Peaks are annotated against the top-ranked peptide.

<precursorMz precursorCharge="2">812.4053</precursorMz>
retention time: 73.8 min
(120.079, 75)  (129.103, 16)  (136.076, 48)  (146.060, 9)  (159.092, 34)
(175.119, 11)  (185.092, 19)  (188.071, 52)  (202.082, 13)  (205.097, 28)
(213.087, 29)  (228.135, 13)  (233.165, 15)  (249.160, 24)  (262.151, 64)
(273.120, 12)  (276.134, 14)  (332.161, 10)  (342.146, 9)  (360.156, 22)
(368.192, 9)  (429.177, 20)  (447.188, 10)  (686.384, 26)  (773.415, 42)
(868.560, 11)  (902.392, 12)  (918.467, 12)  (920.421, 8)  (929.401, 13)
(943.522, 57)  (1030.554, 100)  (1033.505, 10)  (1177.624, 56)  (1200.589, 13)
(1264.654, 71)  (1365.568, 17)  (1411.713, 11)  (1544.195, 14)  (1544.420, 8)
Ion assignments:
  120.079 imm(F)
  175.119 y(1)+
  185.092 a(2)+
  213.087 b(2)+
  262.151 y(2)+
  332.161 a(3)+
  342.146 b(3)-H2O+
  360.156 b(3)+
  429.177 b(4)-H2O+
  447.188 b(4)+
  686.384 y(6)+
  773.415 y(7)+
  920.421 b(9)-H2O+
  943.522 y(9)+
  1030.554 y(10)+
  1177.624 y(11)+
  1264.654 y(12)+
  1411.713 y(13)+
Peptide candidates:
- DPFSFSGLSPVLDSR: secure
Modifications: none | Error: +1.2 ppm | Intensity explained: 62% | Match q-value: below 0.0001 | From protein: Alcohol dehydrogenase, iron-dependent (FUT82_01120, A0A0B7GWS6) | Location: 141-155 | Observed mass: 1622.796 Da

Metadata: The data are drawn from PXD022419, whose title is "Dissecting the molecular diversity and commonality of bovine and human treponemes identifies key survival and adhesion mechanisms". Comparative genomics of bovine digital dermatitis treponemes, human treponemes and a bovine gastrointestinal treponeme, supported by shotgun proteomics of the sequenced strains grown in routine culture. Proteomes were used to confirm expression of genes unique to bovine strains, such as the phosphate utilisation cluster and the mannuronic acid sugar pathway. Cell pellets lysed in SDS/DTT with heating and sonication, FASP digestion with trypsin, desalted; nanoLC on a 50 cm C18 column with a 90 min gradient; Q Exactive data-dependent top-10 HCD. The sample: organism: Treponema phagedenis; material: cell pellet. Protease for the digest: trypsin. Acquired on Q Exactive.